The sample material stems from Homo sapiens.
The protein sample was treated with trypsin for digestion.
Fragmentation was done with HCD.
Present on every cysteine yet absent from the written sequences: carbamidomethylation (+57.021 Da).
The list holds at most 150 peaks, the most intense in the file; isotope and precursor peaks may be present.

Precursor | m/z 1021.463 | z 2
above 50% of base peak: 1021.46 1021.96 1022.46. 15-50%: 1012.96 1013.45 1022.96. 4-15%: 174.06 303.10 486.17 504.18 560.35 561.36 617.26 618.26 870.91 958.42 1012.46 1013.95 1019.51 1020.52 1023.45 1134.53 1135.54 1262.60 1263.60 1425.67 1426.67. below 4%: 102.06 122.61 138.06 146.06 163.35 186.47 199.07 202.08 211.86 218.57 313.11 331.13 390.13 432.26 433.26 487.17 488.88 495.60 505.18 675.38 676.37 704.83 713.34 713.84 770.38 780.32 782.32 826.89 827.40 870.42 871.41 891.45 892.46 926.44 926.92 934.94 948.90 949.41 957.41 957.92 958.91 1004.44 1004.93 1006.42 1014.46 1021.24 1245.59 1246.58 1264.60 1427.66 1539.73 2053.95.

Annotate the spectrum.
432.26 y3, 560.35 y4, 675.38 y5, 891.45 y7, 1019.51 y8, 1134.53 y9, 1262.60 y10, 1425.67 y11, 713.34 y11 2+, 826.89 y13 2+, 870.42 y14 2+, 934.94 y15 2+, 174.06 b1, 303.10 b2, 390.13 b3, 504.18 b4, 617.26 b5, 780.32 b6, 1245.59 y10-NH3, 704.83 y11-NH3 2+, 926.44 y15-NH3 2+, 486.17 b4-H2O, 146.06 a1, 1012.46 parent-H2O 2+, 1012.96 parent-NH3 2+, 1021.46 parent 2+, 202.08 internal-SN, 313.11 internal-ESN-H2O, 331.13 internal-ESN, 102.06 imm E, 433.26 y3 13C, 487.17 b4-H2O 13C, 505.18 b4 13C, 561.36 y4 13C, 618.26 b5 13C, 892.46 y7 13C, 1013.45 parent-NH3 2+ 13C, 1013.95 parent-NH3 2+ 13C2, 1014.46 parent-NH3 2+ 13C3, 1020.52 y8 13C, 1021.96 parent 2+ 13C, 1022.46 parent 2+ 13C2, 1022.96 parent 2+ 13C3, 1135.54 y9 13C, 1263.60 y10 13C, 1264.60 y10 13C2, 1426.67 y11 13C

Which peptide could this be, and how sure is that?
(ac)-MESNLYQDQSEDKREK
Chance of being right: 0.99